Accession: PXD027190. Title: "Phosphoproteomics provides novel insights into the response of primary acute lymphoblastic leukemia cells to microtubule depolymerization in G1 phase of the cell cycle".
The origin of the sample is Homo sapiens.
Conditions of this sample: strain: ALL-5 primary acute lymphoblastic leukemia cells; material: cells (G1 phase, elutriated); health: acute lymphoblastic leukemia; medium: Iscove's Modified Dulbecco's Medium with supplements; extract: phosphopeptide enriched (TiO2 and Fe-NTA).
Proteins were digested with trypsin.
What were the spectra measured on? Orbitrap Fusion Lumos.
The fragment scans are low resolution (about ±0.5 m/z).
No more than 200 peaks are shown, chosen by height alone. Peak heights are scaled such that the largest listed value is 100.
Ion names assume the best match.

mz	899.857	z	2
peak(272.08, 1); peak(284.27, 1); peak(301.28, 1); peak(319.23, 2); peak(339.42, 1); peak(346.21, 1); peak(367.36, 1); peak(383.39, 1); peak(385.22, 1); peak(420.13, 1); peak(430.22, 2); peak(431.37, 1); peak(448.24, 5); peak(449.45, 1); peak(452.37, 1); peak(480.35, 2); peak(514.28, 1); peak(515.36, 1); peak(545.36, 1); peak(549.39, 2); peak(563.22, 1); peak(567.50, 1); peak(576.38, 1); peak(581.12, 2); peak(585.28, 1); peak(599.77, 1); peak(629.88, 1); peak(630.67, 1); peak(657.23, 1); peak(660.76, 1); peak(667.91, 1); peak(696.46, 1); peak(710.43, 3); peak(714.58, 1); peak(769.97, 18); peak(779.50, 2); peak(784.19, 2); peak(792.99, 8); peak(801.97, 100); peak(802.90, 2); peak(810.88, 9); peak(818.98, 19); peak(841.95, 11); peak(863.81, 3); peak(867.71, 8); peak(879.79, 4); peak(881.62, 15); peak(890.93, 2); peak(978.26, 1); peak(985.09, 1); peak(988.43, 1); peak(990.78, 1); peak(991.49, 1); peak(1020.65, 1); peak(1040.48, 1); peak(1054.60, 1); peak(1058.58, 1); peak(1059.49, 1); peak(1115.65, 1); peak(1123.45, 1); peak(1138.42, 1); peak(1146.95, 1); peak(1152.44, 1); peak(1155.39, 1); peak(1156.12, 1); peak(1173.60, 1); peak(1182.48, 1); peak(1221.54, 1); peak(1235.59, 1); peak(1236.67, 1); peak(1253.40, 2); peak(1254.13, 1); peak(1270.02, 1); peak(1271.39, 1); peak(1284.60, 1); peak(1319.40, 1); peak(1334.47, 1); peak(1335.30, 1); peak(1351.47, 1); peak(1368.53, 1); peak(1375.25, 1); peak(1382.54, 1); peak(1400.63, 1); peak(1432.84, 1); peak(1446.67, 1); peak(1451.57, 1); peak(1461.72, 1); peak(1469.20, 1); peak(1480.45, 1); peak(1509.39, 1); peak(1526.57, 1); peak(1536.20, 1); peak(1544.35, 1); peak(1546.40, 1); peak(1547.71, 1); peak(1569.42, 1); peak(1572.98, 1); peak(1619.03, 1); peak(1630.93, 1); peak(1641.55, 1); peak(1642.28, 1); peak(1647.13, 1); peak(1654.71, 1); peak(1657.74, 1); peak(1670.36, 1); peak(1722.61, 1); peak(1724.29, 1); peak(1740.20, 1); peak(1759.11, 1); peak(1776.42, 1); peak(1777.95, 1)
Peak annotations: 448.24 [y4]; 480.35 [b2]; 549.39 [b3-H3PO4]; 710.43 [y6]; 779.50 [y7-H3PO4]; 890.93 [precursor-H2O 2+]; 991.49 [b6-H3PO4]; 1253.40 [b8-H3PO4]
Suggested sequence: [+229.1629]-HLS[+79.9663]M[+15.9949]QS[+79.9663]FDESGR [high, 90%]
Formula: C65[13C]4H110N19[15N]O30P2S
Calculated monoisotopic mass: 1797.6997 Da
Matched intensity: 8%
Bond coverage: 3 of 11
From protein: Ninein (NIN, Q8N4C6)
Taxon: Homo sapiens
Precursor neutral mass: 1797.699 Da
Order not shown by the fragments: H1-L2, S3-S6, F7-D8, E9-R12